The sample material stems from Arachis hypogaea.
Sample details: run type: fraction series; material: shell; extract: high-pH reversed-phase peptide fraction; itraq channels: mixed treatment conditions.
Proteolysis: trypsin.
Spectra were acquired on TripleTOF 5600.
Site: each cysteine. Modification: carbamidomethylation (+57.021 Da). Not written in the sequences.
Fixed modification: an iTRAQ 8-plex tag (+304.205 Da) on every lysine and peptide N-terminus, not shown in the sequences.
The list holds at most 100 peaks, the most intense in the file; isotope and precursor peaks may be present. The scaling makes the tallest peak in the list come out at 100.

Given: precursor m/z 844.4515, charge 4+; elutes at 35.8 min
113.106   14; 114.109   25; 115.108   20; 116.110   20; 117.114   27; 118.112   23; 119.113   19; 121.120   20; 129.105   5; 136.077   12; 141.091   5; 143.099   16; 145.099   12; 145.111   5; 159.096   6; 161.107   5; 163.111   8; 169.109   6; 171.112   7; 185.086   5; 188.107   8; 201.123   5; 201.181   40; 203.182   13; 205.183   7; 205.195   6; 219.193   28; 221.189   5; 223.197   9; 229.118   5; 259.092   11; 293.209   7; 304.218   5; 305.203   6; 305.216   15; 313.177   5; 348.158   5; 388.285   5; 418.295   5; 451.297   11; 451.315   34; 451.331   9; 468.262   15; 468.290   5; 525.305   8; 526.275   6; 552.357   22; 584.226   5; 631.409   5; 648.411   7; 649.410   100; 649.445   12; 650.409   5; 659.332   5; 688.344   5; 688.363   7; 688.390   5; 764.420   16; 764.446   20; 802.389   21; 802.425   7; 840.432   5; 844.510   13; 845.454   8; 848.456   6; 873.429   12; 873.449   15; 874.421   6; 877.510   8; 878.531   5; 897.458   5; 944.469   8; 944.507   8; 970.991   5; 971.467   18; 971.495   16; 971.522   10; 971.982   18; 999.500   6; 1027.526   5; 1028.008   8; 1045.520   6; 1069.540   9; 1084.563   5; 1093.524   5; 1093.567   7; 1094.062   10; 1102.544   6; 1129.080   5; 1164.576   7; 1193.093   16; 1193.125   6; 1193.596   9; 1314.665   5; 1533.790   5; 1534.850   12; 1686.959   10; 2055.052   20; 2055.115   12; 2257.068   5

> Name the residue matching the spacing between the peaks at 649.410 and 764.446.
A residue mass of 115.027, that of aspartate (D), matches the observed gap of 115.036.

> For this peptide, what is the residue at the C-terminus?
Residue: lysine (K).

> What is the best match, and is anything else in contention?
YGYNAATGKYEDLMAAGIIDPTK (prob. 0.99)

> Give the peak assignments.
| m/z | ion |
|---|---|
| 113.11 | reporter |
| 114.11 | reporter |
| 115.11 | reporter |
| 116.11 | reporter |
| 117.11 | reporter |
| 118.11 | reporter |
| 119.11 | reporter |
| 121.12 | reporter |
| 136.08 | immonium Y |
| 451.32 | y1 |
| 525.31 | b2 |
| 552.36 | y2 |
| 631.41 | y3-H2O |
| 649.41 | y3 |
| 650.41 | y3 M+1 |
| 688.36 | b3 |
| 764.45 | y4 |
| 802.39 | b4 |
| 840.43 | int. KYED |
| 873.45 | b5 |
| 877.51 | y5 |
| 944.47 | b6 |
| 971.50 | b12 2+ |
| 1027.53 | b7-H2O |
| 1045.52 | b7 |
| 1084.56 | b14-H2O 2+ |
| 1093.57 | b14 2+ |
| 1094.06 | b14 2+ M+1 |
| 1102.54 | b8 |
| 1129.08 | b15 2+ |
| 1164.58 | b16 2+ |
| 1193.09 | b17 2+ |
| 1193.60 | b17 2+ M+1 |
| 1534.85 | b9 |
| 2055.05 | b13 |

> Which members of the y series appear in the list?
y1, y2, y3, y4 and y5.

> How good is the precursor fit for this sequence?
Using the theoretical m/z of 844.4572, one obtains an error of -6.7 ppm.